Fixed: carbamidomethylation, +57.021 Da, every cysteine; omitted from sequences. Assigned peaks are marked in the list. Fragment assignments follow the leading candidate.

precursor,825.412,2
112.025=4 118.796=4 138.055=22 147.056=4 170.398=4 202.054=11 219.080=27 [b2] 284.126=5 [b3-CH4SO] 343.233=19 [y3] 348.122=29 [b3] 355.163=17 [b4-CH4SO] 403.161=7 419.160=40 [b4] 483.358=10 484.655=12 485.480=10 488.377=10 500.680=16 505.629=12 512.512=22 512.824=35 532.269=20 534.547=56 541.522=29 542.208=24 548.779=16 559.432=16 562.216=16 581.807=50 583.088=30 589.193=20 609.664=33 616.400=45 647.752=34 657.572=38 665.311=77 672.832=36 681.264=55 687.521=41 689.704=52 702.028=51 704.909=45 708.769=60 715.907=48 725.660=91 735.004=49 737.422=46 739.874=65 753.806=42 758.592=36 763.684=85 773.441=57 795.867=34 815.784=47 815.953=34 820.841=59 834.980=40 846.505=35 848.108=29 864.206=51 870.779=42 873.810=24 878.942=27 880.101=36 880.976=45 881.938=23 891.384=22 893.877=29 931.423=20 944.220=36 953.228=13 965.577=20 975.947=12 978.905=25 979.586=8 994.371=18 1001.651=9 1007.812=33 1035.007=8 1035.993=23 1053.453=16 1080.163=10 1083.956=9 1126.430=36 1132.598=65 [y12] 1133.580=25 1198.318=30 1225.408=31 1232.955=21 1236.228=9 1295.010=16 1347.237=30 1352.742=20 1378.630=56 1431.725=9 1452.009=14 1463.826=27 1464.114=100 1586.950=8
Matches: {"AM(+15.99)EAVGSQGGSTSKPVK": 0.90}
Mods: oxidation on M2 | Share of listed intensity explained: 7% | Cleavages seen: 5 of 16 | Taxon: Trypanosoma brucei | Measured neutral mass: 1648.809 Da

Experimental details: The sample was prepared from Trypanosoma brucei. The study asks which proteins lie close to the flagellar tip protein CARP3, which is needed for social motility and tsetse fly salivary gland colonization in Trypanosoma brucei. Recorded for this sample: material: cells; time: bloodstream form. Enzyme: trypsin. Instrument used: Q Exactive. The software merged each recognised isotope cluster into one peak at charge 1.